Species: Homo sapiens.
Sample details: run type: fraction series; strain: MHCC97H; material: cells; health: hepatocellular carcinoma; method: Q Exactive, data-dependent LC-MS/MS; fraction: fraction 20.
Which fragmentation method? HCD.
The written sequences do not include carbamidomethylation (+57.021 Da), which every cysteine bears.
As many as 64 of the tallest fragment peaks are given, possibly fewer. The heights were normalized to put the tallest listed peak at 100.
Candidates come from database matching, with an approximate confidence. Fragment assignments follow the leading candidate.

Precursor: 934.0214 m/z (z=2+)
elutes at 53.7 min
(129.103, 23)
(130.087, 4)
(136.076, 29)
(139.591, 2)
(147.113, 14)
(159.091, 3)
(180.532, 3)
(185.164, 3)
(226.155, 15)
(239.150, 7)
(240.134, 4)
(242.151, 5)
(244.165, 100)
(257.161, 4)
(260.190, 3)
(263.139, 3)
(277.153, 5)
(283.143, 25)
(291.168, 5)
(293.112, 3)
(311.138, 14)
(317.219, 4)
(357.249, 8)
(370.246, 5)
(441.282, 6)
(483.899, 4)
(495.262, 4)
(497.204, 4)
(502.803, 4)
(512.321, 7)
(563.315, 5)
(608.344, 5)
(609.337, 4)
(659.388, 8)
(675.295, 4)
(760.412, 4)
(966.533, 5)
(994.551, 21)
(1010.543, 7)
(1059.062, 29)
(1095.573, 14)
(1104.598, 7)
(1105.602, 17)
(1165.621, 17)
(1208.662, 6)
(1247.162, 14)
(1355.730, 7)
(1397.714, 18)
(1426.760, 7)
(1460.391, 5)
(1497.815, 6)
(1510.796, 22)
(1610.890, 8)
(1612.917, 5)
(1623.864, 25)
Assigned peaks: 244.165 (y2), 136.076 (imm. Y), 283.143 (internal FY-CO), 1623.864 (b14), 129.103 (y1-H2O), 1510.796 (b13), 1397.714 (b12), 1105.602 (b10), 226.155 (y2-H2O), 147.113 (y1), 311.138 (internal FY), 1095.573 (y9), 659.388 (b6), 1610.890 (y14), 357.249 (y3), 1355.730 (y11), 1426.760 (y12), 239.150 (b2-H2O), 512.321 (b5), 1208.662 (y10), 1497.815 (y13), 441.282 (b4), 966.533 (y8), 370.246 (b3), 242.151 (internal QL), 497.204 (internal EGFY), 130.087 (y1-NH3), 240.134 (b2-NH3), 257.161 (b2), 293.112 (internal YE)
Putative peptide: KQLAAFLEGFYEIIPK
Match probability: 99%
Could also be: none close
Modifications: none
Error: -0.5 ppm
Protein match: E3 ubiquitin-protein ligase HUWE1 (HUWE1, Q7Z6Z7)
Location: 4221-4236